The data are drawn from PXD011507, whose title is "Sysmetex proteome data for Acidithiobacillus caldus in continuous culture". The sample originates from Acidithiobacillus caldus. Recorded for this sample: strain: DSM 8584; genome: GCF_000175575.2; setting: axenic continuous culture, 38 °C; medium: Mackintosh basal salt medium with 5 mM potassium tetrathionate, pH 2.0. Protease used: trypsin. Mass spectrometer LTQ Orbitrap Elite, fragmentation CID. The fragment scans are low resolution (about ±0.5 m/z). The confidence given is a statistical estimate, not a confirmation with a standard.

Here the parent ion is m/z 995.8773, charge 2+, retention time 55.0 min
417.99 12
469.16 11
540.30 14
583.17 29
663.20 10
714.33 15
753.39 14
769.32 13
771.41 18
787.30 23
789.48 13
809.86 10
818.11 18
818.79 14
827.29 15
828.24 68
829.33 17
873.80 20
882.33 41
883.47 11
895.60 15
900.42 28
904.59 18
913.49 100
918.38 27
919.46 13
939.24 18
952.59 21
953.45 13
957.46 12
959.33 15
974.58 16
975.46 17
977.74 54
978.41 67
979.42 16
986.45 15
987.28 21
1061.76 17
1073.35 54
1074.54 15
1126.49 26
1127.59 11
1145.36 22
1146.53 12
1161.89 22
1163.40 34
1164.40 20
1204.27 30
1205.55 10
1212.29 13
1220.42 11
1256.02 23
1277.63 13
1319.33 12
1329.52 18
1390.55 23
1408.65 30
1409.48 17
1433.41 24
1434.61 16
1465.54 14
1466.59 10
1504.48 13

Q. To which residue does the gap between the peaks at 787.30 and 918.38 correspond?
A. The residue mass of methionine (M) is 131.04, which matches the gap of 131.08.

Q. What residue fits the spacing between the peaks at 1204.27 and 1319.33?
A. Peak-to-peak difference 115.06; matches aspartate (D), residue mass 115.03.

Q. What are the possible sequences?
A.
1. EDKGGAGGDMGGMGGMGGMGDF (confidence 99%)

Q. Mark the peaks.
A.
583.17 → y6
714.33 → y7 +M
828.24 → y9 +GG
959.33 → y10 +M
1073.35 → y12 +GG
1204.27 → y13 +M
1319.33 → y14 +D
1433.41 → y16 +GG
1504.48 → y17 +A
873.80 → y20 2+ +KGG
787.30 → b9
918.38 → b10 +M
975.46 → b11 +G
1163.40 → b13 +GM
1220.42 → b14 +G
1465.54 → b17 +GMG
913.49 → b21 2+
540.30 → b6-H2O
769.32 → b9-H2O
1145.36 → b13-H2O
1390.55 → b16-H2O
469.16 → y4 or b5-H2O
829.33 → y9 iso1
919.46 → b10 iso1
1074.54 → y12 iso1
1146.53 → b13-H2O iso1
1164.40 → b13 iso1
1434.61 → y16 iso1
1466.59 → b17 iso1